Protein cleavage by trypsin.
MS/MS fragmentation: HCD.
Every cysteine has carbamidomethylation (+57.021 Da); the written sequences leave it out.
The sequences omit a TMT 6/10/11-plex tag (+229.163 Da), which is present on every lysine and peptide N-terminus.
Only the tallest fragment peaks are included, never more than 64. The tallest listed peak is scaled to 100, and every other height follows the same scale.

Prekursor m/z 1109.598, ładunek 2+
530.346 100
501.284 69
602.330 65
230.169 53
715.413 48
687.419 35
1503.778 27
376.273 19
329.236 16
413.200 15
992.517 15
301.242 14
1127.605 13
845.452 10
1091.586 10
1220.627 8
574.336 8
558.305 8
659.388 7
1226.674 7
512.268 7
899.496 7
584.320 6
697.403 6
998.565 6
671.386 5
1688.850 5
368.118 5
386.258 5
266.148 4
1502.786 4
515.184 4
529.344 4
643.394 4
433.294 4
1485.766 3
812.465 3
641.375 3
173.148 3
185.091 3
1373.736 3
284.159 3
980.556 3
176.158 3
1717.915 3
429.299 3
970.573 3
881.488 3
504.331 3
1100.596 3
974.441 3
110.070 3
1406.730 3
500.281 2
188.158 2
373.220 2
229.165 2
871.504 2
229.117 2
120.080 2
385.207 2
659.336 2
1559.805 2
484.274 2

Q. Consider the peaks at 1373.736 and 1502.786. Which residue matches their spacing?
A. Between the peaks lies a gap of 129.050, matching glutamate (E), for which the residue mass is 129.043.

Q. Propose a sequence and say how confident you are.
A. VGDTIPSVEVFEGEPGK [secure]

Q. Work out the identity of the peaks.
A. 376.273 [y1], 433.294 [y2], 530.346 [y3], 659.388 [y4], 845.452 [y6], 992.517 [y7], 1091.586 [y8], 1220.627 [y9], 1406.730 [y11], 1503.778 [y12], 1717.915 [y14], 329.236 [b1], 386.258 [b2], 501.284 [b3], 602.330 [b4], 715.413 [b5], 812.465 [b6], 899.496 [b7], 998.565 [b8], 1127.605 [b9], 1226.674 [b10], 1373.736 [b11], 1502.786 [b12], 1559.805 [b13], 1688.850 [b14], 641.375 [y4-H2O], 1485.766 [y12-H2O], 584.320 [b4-H2O], 697.403 [b5-H2O], 881.488 [b7-H2O], 980.556 [b8-H2O], 301.242 [a1], 574.336 [a4], 687.419 [a5], 871.504 [a7], 970.573 [a8], 1100.596 [prec-H2O++], 185.091 [int. PS], 229.117 [int. VE], 266.148 [int. PSV-H2O], 284.159 [int. PSV], 413.200 [int. PSVE], 512.268 [int. PSVEV], 659.336 [int. PSVEVF], 120.080 [imm F], 230.169 [whole tag]

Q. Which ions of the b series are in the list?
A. b1, b2, b3, b4, b5, b6, b7, b8, b9, b10, b11, b12, b13 and b14.

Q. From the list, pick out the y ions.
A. y1, y2, y3, y4, y6, y7, y8, y9, y11, y12 and y14.